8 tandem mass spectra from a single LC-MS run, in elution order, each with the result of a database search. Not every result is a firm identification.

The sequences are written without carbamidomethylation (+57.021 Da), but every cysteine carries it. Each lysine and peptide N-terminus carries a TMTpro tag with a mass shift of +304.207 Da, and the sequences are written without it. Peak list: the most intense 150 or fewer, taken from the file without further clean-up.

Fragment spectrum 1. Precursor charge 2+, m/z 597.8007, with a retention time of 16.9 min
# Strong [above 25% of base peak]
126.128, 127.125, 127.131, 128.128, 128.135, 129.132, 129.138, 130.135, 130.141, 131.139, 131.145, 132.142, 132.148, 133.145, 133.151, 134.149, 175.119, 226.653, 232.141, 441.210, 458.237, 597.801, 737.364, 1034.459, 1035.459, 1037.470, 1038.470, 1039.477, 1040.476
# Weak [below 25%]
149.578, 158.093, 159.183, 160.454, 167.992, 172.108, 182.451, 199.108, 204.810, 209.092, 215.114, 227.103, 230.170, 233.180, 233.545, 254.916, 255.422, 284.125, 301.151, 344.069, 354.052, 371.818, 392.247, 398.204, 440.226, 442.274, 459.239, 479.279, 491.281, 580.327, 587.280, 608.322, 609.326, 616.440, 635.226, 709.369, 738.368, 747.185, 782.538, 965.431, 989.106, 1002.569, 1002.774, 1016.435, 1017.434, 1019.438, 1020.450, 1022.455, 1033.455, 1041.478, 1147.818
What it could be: {"SSEEPEGR": "very likely, 85%"}
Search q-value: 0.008
Assignments:
y1 175.119
y2 232.141
y4 458.237
y5 587.280
b1 392.247
b2 479.279
b3 608.322
b4 737.364
y1-17 158.093
y2-17 215.114
y4-18 440.226
y4-17 441.210
a3 580.327
a4 709.369
p^2 597.801
int. EP-28 199.108
int. EP-18 209.092
int. EP 227.103
int. PEG 284.125
reporter 126.128
reporter 127.125
reporter 127.131
reporter 128.128
reporter 128.135
reporter 129.132
reporter 129.138
reporter 130.135
reporter 130.141
reporter 131.139
reporter 131.145
reporter 132.142
reporter 132.148
reporter 133.145
reporter 133.151
reporter 134.149
y4 M+1 459.239
b3 M+1 609.326
b4 M+1 738.368

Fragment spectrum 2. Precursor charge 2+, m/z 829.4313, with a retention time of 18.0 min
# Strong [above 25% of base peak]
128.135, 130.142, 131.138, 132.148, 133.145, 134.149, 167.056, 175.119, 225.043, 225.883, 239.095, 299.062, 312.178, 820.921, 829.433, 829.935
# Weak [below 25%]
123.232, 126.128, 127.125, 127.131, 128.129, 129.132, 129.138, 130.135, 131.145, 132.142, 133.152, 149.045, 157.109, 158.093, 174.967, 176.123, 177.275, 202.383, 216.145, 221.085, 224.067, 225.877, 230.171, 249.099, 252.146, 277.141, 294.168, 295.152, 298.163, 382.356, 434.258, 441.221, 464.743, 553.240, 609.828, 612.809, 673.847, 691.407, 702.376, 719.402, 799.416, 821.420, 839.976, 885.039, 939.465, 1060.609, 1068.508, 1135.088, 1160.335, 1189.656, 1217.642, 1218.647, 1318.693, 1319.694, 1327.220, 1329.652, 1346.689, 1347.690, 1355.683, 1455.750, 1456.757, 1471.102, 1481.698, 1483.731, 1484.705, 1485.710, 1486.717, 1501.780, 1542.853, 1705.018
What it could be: {"EREQQIEEHR": "very likely, 95%"}
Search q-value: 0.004
Protein's organism: Rattus norvegicus
Assignments:
y1 175.119
y2 312.178
y3 441.221
y7 939.465
y8 1068.508
y9^2 612.809
b1 434.258
b3 719.402
b7 1217.642
b8 1346.689
b8^2 673.847
y1-18 157.109
y1-17 158.093
y2-18 294.168
y2-17 295.152
y4-17 553.240
b3-17 702.376
b8-17 1329.652
a3 691.407
a7 1189.656
a8 1318.693
p-17^2 820.921
p^2 829.433
reporter 126.128
reporter 127.125
reporter 127.131
reporter 128.129
reporter 128.135
reporter 129.132
reporter 129.138
reporter 130.135
reporter 130.142
reporter 131.138
reporter 131.145
reporter 132.142
reporter 132.148
reporter 133.145
reporter 133.152
reporter 134.149
y1 M+1 176.123
p-17^2 M+1 821.420
p^2 M+1 829.935
b7 M+1 1218.647
a8 M+1 1319.694
b8 M+1 1347.690

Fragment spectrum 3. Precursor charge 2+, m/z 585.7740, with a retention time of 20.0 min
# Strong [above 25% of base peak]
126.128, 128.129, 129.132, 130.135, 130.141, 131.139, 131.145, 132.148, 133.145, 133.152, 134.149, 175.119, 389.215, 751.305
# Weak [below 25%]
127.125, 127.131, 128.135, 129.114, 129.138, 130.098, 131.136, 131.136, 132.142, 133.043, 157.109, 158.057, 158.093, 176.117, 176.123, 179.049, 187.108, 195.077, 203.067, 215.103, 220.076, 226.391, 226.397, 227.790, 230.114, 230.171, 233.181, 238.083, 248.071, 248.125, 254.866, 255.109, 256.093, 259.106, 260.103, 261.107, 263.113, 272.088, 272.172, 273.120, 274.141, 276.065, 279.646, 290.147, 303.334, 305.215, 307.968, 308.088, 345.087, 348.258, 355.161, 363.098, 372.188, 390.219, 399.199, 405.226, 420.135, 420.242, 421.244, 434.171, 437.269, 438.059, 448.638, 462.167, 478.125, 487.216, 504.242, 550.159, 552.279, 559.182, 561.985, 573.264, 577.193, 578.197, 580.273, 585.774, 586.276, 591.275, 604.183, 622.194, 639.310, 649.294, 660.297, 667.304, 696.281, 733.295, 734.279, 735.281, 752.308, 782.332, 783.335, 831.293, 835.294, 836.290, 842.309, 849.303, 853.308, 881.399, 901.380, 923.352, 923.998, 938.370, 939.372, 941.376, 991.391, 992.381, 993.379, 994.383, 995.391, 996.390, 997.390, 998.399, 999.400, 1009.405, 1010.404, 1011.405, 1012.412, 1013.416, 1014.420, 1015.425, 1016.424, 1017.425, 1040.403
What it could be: {"DCSDVDR": "near certain, 99%"}
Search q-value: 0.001
Protein's organism: Rattus norvegicus
Assignments:
y1 175.119
y2 290.147
y3 389.215
y4 504.242
y5 591.275
y6 751.305
b1 420.242
b2 580.273
b3 667.304
b4 782.332
b5 881.399
y1-18 157.109
y1-17 158.093
y2-17 273.120
y3-17 372.188
y4-17 487.216
y5-18 573.264
y6-18 733.295
y6-17 734.279
b3-18 649.294
a2 552.279
a3 639.310
p^2 585.774
int. DV-28 187.108
int. SD 203.067
int. DV 215.103
int. CS-28 220.076
int. CS 248.071
int. CSD-18 345.087
int. CSD 363.098
int. CSDV 462.167
R immonium 129.114
C(cam) immonium 133.043
intact tag 305.215
reporter 126.128
reporter 127.125
reporter 127.131
reporter 128.129
reporter 128.135
reporter 129.132
reporter 129.138
reporter 130.135
reporter 130.141
reporter 131.136
reporter 131.136
reporter 131.139
reporter 131.145
reporter 132.142
reporter 132.148
reporter 133.145
reporter 133.152
reporter 134.149
y1 M+1 176.123
y3 M+1 390.219
b1 M+1 421.244
p^2 M+1 586.276
y6-17 M+1 735.281
y6 M+1 752.308
b4 M+1 783.335

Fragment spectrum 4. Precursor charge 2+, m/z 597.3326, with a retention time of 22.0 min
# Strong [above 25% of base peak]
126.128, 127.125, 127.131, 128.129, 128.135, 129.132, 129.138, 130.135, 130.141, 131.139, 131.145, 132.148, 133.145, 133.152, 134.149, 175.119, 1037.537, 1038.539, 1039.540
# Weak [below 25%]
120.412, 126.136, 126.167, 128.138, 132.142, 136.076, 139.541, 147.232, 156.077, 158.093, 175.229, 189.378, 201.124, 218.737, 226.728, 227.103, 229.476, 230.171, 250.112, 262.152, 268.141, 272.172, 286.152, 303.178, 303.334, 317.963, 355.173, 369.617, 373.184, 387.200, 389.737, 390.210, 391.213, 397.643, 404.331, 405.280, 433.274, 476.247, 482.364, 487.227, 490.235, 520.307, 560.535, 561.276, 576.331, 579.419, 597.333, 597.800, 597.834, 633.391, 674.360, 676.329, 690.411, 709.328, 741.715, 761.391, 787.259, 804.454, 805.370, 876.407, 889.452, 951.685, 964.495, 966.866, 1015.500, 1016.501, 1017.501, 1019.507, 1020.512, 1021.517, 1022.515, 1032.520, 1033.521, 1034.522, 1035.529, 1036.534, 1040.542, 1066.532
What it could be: {"QSLGNSQR": "very likely, 95%"}
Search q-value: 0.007
Protein's organism: Rattus norvegicus
Assignments:
y1 175.119
y2 303.178
y3 390.210
y5 561.276
y6 674.360
y7 761.391
b1 433.274
b2 520.307
b3 633.391
b4 690.411
b5 804.454
y1-17 158.093
y2-17 286.152
y3-17 373.184
y4-17 487.227
a1 405.280
p^2 597.333
reporter 126.128
reporter 126.136
reporter 127.125
reporter 127.131
reporter 128.129
reporter 128.135
reporter 128.138
reporter 129.132
reporter 129.138
reporter 130.135
reporter 130.141
reporter 131.139
reporter 131.145
reporter 132.142
reporter 132.148
reporter 133.145
reporter 133.152
reporter 134.149
y3 M+1 391.213
p^2 M+1 597.834

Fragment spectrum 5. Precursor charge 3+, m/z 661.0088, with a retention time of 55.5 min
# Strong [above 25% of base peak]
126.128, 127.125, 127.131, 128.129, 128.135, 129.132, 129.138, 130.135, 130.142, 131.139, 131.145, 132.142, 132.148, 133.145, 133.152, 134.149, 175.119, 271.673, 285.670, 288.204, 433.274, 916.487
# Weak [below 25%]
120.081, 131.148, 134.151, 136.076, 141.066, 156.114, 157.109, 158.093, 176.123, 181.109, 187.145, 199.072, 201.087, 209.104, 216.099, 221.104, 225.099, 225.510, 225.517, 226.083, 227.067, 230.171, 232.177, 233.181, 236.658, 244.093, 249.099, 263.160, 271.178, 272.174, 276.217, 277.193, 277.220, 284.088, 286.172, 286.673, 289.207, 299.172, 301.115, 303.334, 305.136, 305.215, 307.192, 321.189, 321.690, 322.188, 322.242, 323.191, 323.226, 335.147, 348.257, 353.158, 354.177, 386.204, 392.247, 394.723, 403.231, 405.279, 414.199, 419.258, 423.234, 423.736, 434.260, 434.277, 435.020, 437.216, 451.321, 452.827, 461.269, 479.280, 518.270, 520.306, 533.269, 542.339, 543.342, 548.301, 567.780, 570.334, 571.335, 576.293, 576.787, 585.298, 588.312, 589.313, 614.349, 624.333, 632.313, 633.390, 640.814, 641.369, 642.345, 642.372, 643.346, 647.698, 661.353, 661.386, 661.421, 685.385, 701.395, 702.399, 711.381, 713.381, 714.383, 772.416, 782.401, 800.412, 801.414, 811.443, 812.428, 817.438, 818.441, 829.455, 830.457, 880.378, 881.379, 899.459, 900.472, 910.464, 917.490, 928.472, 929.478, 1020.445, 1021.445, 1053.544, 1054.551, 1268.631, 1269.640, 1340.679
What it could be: {"SSYASQHSQLGQDLR": "near certain, 99%"}
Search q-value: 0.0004
Protein's organism: Rattus norvegicus
Assignments:
y1 175.119
y2 288.204
y3 403.231
y5 588.312
y6 701.395
y7 829.455
y8 916.487
y9 1053.544
y11 1268.631
b1 392.247
b2 479.280
b3 642.345
b4 713.381
b5 800.412
b6 928.472
b7^2 533.269
b8^2 576.787
b9^2 640.814
y1-18 157.109
y1-17 158.093
y2-17 271.178
y3-17 386.204
y7-18 811.443
y7-17 812.428
y8-17 899.459
y9-18^2 518.270
b2-18 461.269
b3-18 624.333
b5-18 782.401
b6-18 910.464
b8-18^2 567.780
a3 614.349
a4 685.385
a5 772.416
a6 900.472
int. SQ 216.099
int. HS 225.099
int. QD 244.093
int. QLG 299.172
int. GQD 301.115
int. SQH-18 335.147
int. SQH 353.158
int. LGQD 414.199
Y immonium 136.076
intact tag 305.215
reporter 126.128
reporter 127.125
reporter 127.131
reporter 128.129
reporter 128.135
reporter 129.132
reporter 129.138
reporter 130.135
reporter 130.142
reporter 131.139
reporter 131.145
reporter 131.148
reporter 132.142
reporter 132.148
reporter 133.145
reporter 133.152
reporter 134.149
reporter 134.151
y1 M+1 176.123
y2 M+1 289.207
y5 M+1 589.313
b3 M+1 643.346
y6 M+1 702.399
b4 M+1 714.383
b5 M+1 801.414
y7 M+1 830.457
y8 M+1 917.490
b6 M+1 929.478
y9 M+1 1054.551
y11 M+1 1269.640

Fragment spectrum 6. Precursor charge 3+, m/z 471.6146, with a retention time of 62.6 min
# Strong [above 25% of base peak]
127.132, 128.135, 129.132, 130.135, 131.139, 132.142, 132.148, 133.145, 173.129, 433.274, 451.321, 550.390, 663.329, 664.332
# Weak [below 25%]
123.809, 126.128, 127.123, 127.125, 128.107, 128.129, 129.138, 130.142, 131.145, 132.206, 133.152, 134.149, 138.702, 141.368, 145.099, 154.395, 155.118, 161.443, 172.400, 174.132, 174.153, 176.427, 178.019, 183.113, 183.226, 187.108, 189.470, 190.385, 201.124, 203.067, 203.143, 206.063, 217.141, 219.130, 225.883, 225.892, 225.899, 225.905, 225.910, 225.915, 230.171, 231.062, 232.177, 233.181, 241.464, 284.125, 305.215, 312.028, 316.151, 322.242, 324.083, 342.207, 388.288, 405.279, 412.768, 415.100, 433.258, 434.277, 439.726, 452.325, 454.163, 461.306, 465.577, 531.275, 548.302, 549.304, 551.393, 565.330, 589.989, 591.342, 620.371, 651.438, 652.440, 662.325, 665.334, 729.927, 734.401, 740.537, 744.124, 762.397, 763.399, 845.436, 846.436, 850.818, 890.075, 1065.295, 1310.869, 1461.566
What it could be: {"QDDVTVK": "near certain, 99%"}
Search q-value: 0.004
Protein's organism: Rattus norvegicus
Assignments:
y1 451.321
y2 550.390
y3 651.438
b1 433.274
b2 548.302
b3 663.329
b4 762.397
b2-17 531.275
b5-18 845.436
a1 405.279
a4 734.401
int. VT-28 173.129
int. VT-18 183.113
int. VT 201.124
int. DD-28 203.067
int. DD 231.062
int. DVT 316.151
intact tag 305.215
reporter 126.128
reporter 127.123
reporter 127.125
reporter 127.132
reporter 128.129
reporter 128.135
reporter 129.132
reporter 129.138
reporter 130.135
reporter 130.142
reporter 131.139
reporter 131.145
reporter 132.142
reporter 132.148
reporter 133.145
reporter 133.152
reporter 134.149
int. VT-28 M+1 174.132
b1 M+1 434.277
y1 M+1 452.325
b2 M+1 549.304
y2 M+1 551.393
y3 M+1 652.440
b3 M+1 664.332
b3 M+2 665.334
b4 M+1 763.399
b5-18 M+1 846.436

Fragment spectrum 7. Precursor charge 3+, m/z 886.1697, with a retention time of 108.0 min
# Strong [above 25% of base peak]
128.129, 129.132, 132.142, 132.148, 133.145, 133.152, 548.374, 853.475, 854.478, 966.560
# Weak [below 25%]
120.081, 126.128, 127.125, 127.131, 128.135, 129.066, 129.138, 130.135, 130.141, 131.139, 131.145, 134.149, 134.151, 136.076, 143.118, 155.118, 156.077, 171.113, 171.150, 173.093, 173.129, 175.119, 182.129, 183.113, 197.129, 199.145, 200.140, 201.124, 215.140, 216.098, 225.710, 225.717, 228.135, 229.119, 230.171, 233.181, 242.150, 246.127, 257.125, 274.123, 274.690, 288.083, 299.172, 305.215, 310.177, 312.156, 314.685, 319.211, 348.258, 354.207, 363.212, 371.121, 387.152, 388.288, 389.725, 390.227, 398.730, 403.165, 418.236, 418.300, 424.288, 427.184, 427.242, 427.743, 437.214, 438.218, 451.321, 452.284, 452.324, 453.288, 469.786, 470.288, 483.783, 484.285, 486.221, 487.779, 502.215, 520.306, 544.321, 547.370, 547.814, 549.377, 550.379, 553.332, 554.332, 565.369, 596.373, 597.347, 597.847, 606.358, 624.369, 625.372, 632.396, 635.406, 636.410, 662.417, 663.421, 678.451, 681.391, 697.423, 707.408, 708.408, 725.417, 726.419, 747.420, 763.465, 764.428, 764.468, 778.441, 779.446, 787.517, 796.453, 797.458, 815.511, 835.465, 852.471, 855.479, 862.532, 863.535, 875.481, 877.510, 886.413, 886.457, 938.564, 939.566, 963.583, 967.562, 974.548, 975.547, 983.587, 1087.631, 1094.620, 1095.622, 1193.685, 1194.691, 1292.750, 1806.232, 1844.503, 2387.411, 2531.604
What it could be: {"FTATAGIQVVGDDLTVTNPK at M+1": "very likely, 90%"}
Assignments:
y1 451.321
y2 548.374
y2^2 274.690
y3 662.417
y4 763.465
y5 862.532
y6 963.583
b1 452.284
b2 553.332
b3 624.369
b4 725.417
b5 796.453
b6 853.475
b7 966.560
b8 1094.620
b9 1193.685
b10 1292.750
b3-18 606.358
b4-18 707.408
b5-18 778.441
b6-18 835.465
a1 424.288
a3 596.373
a4 697.423
a7 938.564
int. AG 129.066
int. GI-28 143.118
int. GI 171.113
int. VV-28 171.150
int. TA 173.093
int. TV-28 173.129
int. TV-18 183.113
int. LT-18 197.129
int. VV 199.145
int. QV-28 200.140
int. TV 201.124
int. LT 215.140
int. TN 216.098
int. QV 228.135
int. DL 229.119
int. IQ 242.150
int. GDD 288.083
int. GIQ 299.172
int. VGDD 387.152
F immonium 120.081
intact tag 305.215
reporter 126.128
reporter 127.125
reporter 127.131
reporter 128.129
reporter 128.135
reporter 129.132
reporter 129.138
reporter 130.135
reporter 130.141
reporter 131.139
reporter 131.145
reporter 132.142
reporter 132.148
reporter 133.145
reporter 133.152
reporter 134.149
reporter 134.151
y1 M+1 452.324
b1 M+1 453.288
y2 M+1 549.377
y2 M+2 550.379
b2 M+1 554.332
b3 M+1 625.372
y3 M+1 663.421
b4-18 M+1 708.408
b4 M+1 726.419
y4 M+1 764.468
b5-18 M+1 779.446
b5 M+1 797.458
b6 M+1 854.478
b6 M+2 855.479
y5 M+1 863.535
a7 M+1 939.566
b7 M+1 967.562
b8 M+1 1095.622
b9 M+1 1194.691

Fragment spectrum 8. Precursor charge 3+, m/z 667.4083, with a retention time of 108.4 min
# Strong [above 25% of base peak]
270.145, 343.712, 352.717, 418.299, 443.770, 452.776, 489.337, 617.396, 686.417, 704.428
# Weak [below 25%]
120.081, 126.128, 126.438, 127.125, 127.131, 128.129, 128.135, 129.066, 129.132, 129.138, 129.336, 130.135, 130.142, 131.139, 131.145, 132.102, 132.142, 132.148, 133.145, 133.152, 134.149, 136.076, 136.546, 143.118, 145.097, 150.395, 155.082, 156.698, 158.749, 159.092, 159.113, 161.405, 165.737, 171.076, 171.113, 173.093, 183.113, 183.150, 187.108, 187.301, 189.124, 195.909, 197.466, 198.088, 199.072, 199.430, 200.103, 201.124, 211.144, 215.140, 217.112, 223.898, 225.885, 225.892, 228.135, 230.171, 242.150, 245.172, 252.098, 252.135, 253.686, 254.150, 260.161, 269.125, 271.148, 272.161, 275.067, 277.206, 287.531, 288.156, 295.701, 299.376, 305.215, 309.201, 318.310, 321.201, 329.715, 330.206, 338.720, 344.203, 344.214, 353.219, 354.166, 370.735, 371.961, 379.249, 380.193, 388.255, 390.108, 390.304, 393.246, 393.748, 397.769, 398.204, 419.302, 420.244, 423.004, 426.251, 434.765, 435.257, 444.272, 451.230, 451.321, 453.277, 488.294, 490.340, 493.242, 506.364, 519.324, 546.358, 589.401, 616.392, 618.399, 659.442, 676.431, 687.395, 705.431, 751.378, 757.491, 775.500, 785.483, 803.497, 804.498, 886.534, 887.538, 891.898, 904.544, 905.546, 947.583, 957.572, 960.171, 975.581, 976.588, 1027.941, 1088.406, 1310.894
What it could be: not identified

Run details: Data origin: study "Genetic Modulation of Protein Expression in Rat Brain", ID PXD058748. Source organism: Rattus norvegicus. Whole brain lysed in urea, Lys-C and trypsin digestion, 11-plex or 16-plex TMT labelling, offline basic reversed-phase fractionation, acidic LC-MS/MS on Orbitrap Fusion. The digesting enzyme was trypsin. Instrument: Orbitrap Fusion, HCD.